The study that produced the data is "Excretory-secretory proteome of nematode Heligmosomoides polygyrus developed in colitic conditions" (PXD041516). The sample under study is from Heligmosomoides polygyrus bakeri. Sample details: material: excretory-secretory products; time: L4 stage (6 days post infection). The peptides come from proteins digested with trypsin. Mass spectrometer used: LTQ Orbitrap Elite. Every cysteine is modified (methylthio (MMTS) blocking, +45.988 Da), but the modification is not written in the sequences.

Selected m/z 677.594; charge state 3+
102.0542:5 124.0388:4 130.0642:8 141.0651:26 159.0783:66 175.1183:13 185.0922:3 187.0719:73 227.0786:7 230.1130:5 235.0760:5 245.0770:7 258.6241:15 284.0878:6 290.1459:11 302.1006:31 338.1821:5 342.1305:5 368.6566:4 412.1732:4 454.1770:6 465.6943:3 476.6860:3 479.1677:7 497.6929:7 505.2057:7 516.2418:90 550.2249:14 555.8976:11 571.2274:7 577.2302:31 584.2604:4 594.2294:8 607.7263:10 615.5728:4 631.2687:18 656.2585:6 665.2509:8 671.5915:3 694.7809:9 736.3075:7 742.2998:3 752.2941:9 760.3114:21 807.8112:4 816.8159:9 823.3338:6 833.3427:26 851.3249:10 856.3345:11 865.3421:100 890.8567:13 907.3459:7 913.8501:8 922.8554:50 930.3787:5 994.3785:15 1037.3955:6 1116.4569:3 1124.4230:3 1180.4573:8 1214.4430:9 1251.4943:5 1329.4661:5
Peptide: GEDPEDHAWSM(ox)EDPEDR (99%)
Chemical formula: C82H115N23O36S
Measured neutral mass: 2029.760 Da
Residues the ladder does not order: G1-E2, P14-E15
Peaks accounted for: 102.0542 E immonium, 159.0783 a(2), 175.1183 y(1), 187.0719 b(2), 235.0760 SM(ox) internal, 245.0770 ED internal, 258.6241 y(4)++, 284.0878 b(3)-H2O, 290.1459 y(2), 302.1006 b(3), 342.1305 EDP internal, 454.1770 y(7)++, 465.6943 y(8)-CH4SO++, 497.6929 y(8)++, 516.2418 y(4), 550.2249 PEDHA internal, 577.2302 y(14)+++, 615.5728 y(15)+++, 631.2687 y(5), 656.2585 precursor-CH4SO+++, 671.5915 precursor-H2O+++, 694.7809 y(11)++, 736.3075 PEDHAW internal, 742.2998 y(6)-H2O, 752.2941 y(12)++, 760.3114 y(6), 807.8112 y(13)-H2O++, 816.8159 y(13)++, 833.3427 y(14)-CH4SO++, 851.3249 b(8), 856.3345 y(14)-H2O++, 865.3421 y(14)++, 890.8567 y(15)-CH4SO++, 907.3459 y(7), 913.8501 y(15)-H2O++, 922.8554 y(15)++, 930.3787 y(8)-CH4SO, 994.3785 y(8), 1037.3955 b(9), 1116.4569 y(9)-CH4SO, 1124.4230 b(10), 1180.4573 y(9), 1251.4943 y(10)